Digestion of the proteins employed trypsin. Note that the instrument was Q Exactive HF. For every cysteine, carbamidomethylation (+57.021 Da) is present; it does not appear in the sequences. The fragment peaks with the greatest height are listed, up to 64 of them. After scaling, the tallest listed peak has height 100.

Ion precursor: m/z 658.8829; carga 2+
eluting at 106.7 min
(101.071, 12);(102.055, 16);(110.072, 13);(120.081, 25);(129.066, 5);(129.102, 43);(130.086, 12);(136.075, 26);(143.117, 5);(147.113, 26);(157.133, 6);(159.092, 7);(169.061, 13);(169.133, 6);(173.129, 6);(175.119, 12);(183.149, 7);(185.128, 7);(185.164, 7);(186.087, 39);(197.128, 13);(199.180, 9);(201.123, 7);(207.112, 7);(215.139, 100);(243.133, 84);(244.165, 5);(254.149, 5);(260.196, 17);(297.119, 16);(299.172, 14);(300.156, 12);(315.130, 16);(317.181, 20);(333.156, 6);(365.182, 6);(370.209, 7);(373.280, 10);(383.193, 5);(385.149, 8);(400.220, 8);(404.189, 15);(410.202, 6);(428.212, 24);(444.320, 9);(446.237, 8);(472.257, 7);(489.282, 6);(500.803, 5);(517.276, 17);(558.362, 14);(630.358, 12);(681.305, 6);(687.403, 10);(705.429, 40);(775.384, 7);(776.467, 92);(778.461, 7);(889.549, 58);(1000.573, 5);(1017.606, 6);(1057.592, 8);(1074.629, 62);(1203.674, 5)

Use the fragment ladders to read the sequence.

The precursor ion at m/z 658.8829 carries charge 2+, so its neutral mass is 1315.751 Da.

y ions read from the C-terminal end; the starting point is water plus a proton (19.018):
y1 147.113: +128.095 = K
y2 260.196: +113.083 = L/I
y3 373.280: +113.084 = L/I
y4 444.320: +71.040 = A
y5 558.362: +114.042 = N
y6 705.429: +147.067 = F
y7 776.467: +71.038 = A
y8 889.549: +113.082 = L/I
y9 1017.606: +128.057 = Q
y10 1074.629: +57.023 = G
y11 1203.674: +129.045 = E
Last y -> MH+ (whole peptide): 113.08 = L/I

b series, N-terminal end first, starting from the mass of a proton (1.007):
b2 243.133: +242.126 = a gap consistent with E + L/I, or K + N
b3 300.156: +57.023 = G
b4 428.212: +128.056 = Q

The peptide matched here is LEGQIAFNALLK; its mass is calculated as 1315.750 Da. The mass differences alone cannot distinguish L from I.

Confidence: confident, 99%
Ions assigned: 147.113: y1; 260.196: y2; 373.280: y3; 444.320: y4; 558.362: y5; 705.429: y6; 776.467: y7; 889.549: y8; 1017.606: y9; 1074.629: y10; 1203.674: y11; 243.133: b2; 300.156: b3; 428.212: b4; 129.102: y1-H2O; 130.086: y1-NH3; 1000.573: y9-NH3; 1057.592: y10-NH3; 410.202: b4-H2O; 215.139: a2; 400.220: a4; 157.133: internal-IA-CO; 185.128: internal-IA; 186.087: internal-GQ; 297.119: internal-EGQ-H2O; 299.172: internal-GQI; 315.130: internal-EGQ; 333.156: internal-AFN; 370.209: internal-GQIA; 404.189: internal-AFNA; 446.237: internal-IAFN; 101.071: imm Q; 102.055: imm E; 120.081: imm F